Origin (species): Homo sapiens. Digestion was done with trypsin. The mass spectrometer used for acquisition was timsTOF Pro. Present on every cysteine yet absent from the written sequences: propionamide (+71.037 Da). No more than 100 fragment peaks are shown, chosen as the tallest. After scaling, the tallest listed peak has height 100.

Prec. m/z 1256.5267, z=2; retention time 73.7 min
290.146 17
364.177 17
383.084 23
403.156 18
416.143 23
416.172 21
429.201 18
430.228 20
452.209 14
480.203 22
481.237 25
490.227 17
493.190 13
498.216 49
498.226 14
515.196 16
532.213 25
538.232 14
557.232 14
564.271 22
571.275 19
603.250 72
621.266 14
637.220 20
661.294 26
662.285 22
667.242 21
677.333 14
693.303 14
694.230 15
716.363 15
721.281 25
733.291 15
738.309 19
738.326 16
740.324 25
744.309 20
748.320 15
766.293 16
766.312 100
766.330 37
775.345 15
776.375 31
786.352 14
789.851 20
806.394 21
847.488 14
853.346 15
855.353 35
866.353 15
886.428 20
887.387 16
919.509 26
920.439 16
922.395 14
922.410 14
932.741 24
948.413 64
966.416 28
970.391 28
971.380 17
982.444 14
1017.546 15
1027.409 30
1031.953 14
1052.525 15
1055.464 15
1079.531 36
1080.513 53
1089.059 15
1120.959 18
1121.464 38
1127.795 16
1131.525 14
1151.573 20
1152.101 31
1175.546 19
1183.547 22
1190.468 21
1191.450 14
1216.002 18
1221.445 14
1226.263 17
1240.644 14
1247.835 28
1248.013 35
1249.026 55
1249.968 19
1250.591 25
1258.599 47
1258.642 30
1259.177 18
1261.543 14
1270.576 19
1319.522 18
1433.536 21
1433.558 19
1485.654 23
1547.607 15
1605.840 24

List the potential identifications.
CVEEAYSLLNEYGDDM(ox)YGPEK
P(correct): 99%
Alternatives: none close

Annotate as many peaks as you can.
430.23 (y4); 740.32 (y6); 855.35 (y7); 970.39 (y8); 1027.41 (y9); 1190.47 (y10); 1319.52 (y11); 1433.56 (y12); 1055.46 (y18²⁺); 532.21 (b4); 603.25 (b5); 766.31 (b6); 853.35 (b7); 966.42 (b8); 1079.53 (b9); 1485.65 (b12); 948.41 (b8-H2O); 1175.55 (b10-H2O); 1248.01 (parent-NH3²⁺); 429.20 (int(VEEA))